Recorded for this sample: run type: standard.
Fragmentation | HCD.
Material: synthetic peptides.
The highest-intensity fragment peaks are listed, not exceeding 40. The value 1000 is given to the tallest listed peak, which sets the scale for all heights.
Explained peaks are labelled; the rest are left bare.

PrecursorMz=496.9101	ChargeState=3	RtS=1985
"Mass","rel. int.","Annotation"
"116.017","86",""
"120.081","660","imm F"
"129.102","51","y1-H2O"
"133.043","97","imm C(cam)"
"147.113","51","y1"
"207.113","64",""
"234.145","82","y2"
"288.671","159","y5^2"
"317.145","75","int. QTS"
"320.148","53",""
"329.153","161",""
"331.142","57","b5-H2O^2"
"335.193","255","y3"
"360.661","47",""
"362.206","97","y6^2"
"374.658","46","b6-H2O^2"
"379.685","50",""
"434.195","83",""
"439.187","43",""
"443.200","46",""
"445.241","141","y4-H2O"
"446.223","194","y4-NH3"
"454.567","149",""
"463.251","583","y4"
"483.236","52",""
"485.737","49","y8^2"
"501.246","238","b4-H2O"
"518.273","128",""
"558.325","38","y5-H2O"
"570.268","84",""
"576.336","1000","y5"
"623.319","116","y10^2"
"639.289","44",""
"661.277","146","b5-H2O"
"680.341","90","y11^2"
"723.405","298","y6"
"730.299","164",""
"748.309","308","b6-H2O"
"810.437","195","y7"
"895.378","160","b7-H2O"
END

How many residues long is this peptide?
Number of residues: 12.

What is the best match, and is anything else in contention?
ENKFC(+57.02)SFLQTSK (firm)

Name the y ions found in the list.
y1, y2, y3, y4, y5, y6, y7, y8, y10 and y11.